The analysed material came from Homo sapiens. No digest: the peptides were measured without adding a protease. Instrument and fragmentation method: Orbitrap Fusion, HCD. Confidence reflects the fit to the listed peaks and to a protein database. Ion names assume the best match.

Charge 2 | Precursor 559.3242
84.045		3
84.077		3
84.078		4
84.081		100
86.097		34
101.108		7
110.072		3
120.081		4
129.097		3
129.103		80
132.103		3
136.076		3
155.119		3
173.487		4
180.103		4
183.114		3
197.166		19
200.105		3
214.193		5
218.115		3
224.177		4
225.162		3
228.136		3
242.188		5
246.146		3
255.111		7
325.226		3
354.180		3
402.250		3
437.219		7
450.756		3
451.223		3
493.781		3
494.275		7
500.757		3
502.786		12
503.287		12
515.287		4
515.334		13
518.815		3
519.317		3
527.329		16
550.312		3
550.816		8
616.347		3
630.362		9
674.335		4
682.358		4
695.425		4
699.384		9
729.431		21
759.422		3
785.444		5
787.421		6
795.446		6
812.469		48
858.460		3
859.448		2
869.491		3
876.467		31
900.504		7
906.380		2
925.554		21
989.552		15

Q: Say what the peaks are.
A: y1 +L = 132.103 | y2 +N = 246.146 | y4 +RI = 515.334 | y5 +D = 630.362 | y6 +V = 729.431 | y7 +M[Oxidation] = 876.467 | y8 +I = 989.552 | b2 +KI = 242.188 | b6 = 759.422 | b8 2+ +IN = 493.781 | y2-H2O = 228.136 | y7-CH4SO = 812.469 | y7-H2O = 858.460 | y7-NH3 = 859.448 | y8-CH4SO = 925.554 | b2-H2O = 224.177 | b2-NH3 = 225.162 | b3-CH4SO = 325.226 | b6-CH4SO = 695.425 | a1 = 101.108 | a2 = 214.193 | prec-CH4SO 2+ = 527.329 | prec-NH3 2+ = 550.816 | imm(K-NH3) = 84.081 | imm(L/I) = 86.097

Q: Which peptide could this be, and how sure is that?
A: KIM[Oxidation]VDRINL (prob. 99%)

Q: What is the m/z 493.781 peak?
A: m/z 493.781 = b8 2+; the first 8 residues (KIMVDRIN), charge 2+.

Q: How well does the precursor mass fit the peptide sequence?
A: Computed m/z 559.3235, giving +1.2 ppm error.

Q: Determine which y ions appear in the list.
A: y1, y2, y4, y5, y6, y7 and y8.

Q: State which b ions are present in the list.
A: b2, b6 and b8.